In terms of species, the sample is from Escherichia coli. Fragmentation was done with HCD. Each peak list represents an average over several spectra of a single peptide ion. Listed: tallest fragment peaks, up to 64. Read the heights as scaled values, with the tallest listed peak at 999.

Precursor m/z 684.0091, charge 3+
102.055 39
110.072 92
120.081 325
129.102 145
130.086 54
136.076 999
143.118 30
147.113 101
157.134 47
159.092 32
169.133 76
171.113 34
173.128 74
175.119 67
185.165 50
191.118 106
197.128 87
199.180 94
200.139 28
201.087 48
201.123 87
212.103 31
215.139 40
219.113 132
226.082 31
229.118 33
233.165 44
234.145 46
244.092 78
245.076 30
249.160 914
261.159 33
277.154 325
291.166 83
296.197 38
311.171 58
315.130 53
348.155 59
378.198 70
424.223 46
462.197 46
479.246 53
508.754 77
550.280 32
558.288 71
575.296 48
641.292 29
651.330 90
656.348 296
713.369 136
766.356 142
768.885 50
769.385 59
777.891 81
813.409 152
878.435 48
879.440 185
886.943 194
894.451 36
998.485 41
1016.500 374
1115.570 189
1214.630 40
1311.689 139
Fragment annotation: 102.055 imm E, 110.072 imm H, 120.081 imm F, 129.102 y1-H2O+, 130.086 y1-NH3+, 136.076 imm Y, 147.113 y1+, 169.133 internal-PV-CO, 191.118 internal-FA-CO, 197.128 internal-PV, 201.087 internal-AE, 201.123 internal-LD-CO, 219.113 internal-FA, 229.118 internal-LD, 233.165 internal-LF-CO, 234.145 y2+, 245.076 internal-EN[Deamidated], 249.160 a2+, 261.159 internal-LF, 277.154 b2+, 291.166 y3+, 296.197 internal-PVV, 348.155 internal-FAE, 378.198 y4+, 424.223 b3+, 479.246 y5+, 508.754 y10++, 550.280 y6+, 558.288 y11++, 651.330 y7+, 656.348 y13++, 766.356 y8+, 878.435 y17-H2O++, 879.440 y9+, 998.485 y10-H2O+, 1016.500 y10+, 1115.570 y11+, 1214.630 y12+, 1311.689 y13+
Putative peptide: YLFAEN[Deamidated]PVVHLDTATSGSK
ID confidence: 0.99
Modified residues: deamidation on N6
Explained intensity: 79%
Bond coverage: 15 of 18
Source protein: Exu regulon transcriptional regulator (exuR, P0ACL2)
Location: 240-258
Order not shown by the fragments: Y1-L2, A4-N6